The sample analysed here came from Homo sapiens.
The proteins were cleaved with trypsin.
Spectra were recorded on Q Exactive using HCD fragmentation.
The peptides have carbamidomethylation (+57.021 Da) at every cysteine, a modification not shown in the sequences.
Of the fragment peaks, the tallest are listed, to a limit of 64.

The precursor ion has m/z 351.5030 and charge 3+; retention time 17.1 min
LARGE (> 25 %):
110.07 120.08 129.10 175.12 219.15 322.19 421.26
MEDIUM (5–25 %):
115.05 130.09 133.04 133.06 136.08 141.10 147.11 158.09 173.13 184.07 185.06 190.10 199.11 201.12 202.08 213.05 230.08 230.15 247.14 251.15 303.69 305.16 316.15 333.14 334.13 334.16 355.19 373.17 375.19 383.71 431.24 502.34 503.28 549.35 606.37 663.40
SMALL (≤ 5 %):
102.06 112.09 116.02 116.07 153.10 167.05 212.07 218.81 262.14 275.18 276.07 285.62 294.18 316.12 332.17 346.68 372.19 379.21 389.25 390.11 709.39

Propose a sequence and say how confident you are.
NDCK(gg)VFR [secure]

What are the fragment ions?
R-NH3 immonium = 112.09; F immonium = 120.08; C(cam) immonium = 133.04; y1-NH3 = 158.09; y1 = 175.12; a2 = 202.08; b2-H2O = 212.07; b2-NH3 = 213.05; b2 = 230.08; y2-NH3 = 305.16; y2 = 322.19; b3 = 390.11; y3 = 421.26; y4 = 663.40

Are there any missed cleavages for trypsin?
There are none.